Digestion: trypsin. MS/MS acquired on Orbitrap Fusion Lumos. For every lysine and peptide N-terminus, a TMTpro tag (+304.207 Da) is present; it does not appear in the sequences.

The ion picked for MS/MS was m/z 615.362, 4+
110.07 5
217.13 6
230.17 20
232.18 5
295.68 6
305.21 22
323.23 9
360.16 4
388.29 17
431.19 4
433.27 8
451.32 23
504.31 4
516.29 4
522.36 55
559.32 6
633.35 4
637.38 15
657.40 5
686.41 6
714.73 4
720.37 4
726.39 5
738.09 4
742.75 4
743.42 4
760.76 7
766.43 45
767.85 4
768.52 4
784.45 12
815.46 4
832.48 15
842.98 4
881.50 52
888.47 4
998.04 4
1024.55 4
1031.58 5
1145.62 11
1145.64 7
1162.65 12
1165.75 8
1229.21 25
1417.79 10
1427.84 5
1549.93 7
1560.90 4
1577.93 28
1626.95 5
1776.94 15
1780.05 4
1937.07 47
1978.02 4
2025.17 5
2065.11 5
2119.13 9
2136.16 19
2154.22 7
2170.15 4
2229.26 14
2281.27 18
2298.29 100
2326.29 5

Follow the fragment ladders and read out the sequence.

The neutral mass is 2457.419 Da for the 4+ precursor at m/z 615.362.

The y series goes from the C-terminus, and its starting value is water plus a proton (19.018):
y1 451.32: +432.30 = K(+304.21)
y2 522.36: +71.04 = A
y3 637.38: +115.02 = D
y4 784.45: +147.07 = F
y5 881.50: +97.05 = P
y7 1427.84: +546.34 = a gap that could be K(+304.21) + N
y9 1626.95: +199.11 = a gap that could be A + Q
y? 2025.17: +398.22 = a gap that this step does not resolve
Gap between the last y ion and the whole peptide (MH+): 433.26 = E with the terminal +304.21

Reading the b ions from the N-terminus, with a proton (1.007) as the start:
b? 832.48: +831.47 = a gap that this step does not resolve
b? 1031.58: +199.10 = a gap that could be A + Q
b? 1145.62: +114.04 = N
b? 1577.93: +432.31 = K(+304.21)
b? 1937.07: +359.14 = a gap that this step does not resolve
How far from the last b ion to MH+ minus water? 503.35 = a gap that could be A + K(+304.21)

These singly charged ions give only part of the sequence: E<398.22><199.10>NKPFDAK.

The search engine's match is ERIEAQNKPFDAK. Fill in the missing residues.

- RIE: calculated 398.228, observed 398.22
- AQ: calculated 199.096, observed 199.10
Peptide mass: 2457.416 Da (calculated).

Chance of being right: 99%
Annotated peaks:
295.68 → b2++
305.21 → intact tag
360.16 → int(PFD)
431.19 → int(PFDA)
451.32 → y1
516.29 → b6++
522.36 → y2
637.38 → y3
657.40 → y6++
686.41 → b3-NH3
766.43 → y4-H2O
784.45 → y4
815.46 → b4-NH3
832.48 → b4
881.50 → y5
1031.58 → b6
1145.62 → b7
1427.84 → y7
1549.93 → a8
1560.90 → b8-NH3
1577.93 → b8
1626.95 → y9
1937.07 → b11
2025.17 → y12